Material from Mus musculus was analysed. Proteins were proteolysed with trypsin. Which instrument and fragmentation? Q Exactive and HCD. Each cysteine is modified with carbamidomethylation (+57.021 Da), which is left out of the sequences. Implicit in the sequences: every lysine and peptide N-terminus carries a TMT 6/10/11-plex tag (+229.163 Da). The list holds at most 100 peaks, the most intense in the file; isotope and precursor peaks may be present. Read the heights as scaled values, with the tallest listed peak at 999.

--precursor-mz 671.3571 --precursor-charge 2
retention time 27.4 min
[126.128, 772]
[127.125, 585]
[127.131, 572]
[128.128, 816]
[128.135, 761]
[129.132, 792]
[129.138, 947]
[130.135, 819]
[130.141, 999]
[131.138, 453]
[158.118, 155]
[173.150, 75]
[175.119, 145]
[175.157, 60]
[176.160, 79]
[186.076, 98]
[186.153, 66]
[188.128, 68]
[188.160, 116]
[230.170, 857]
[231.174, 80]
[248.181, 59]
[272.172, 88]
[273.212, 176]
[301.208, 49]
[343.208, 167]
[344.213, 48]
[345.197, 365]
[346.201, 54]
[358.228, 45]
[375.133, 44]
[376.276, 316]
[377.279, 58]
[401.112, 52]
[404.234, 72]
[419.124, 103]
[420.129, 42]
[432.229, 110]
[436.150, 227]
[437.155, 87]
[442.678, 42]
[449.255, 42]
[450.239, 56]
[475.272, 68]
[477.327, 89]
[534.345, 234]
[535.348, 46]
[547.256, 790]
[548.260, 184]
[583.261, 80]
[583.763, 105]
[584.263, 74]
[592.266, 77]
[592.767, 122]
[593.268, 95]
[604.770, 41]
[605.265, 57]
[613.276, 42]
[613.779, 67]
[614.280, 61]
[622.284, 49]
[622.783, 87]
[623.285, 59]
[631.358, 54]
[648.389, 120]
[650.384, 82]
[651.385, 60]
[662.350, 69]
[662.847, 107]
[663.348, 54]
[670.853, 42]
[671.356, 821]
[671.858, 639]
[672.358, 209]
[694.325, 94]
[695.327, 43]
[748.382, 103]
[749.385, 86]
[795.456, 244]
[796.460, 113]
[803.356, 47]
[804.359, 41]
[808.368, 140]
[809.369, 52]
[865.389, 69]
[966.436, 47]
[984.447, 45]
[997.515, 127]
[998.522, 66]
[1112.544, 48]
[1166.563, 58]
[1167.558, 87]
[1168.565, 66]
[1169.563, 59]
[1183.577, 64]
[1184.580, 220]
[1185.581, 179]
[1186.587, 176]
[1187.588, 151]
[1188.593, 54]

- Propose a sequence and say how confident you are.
  DSDFNGTK
Reliability: 99%

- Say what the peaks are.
  130.141 reporter ion
129.138 reporter ion
230.170 whole tag
671.356 p(2+)
130.135 reporter ion
128.128 reporter ion
129.132 reporter ion
547.256 b3
126.128 reporter ion
128.135 reporter ion
671.858 p(2+)+i
127.125 reporter ion
127.131 reporter ion
131.138 reporter ion
345.197 b1
376.276 y1
795.456 y5
534.345 y3
672.358 p(2+)+2i
548.260 b3+i
808.368 b5
997.515 y7
648.389 y4
796.460 y5+i
432.229 b2
662.847 p-NH3(2+)
694.325 b4
477.327 y2
231.174 whole tag+i
404.234 a2
662.350 p-H2O(2+)
865.389 b6
998.522 y7+i
377.279 y1+i
631.358 y4-NH3
663.348 p-NH3(2+)+i
346.201 b1+i
809.369 b5+i
966.436 b7
535.348 y3+i
695.327 b4+i

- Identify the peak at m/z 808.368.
  The peak at m/z 808.368 is assigned to b5, which represents the first 5 residues (DSDFN), charge 1+.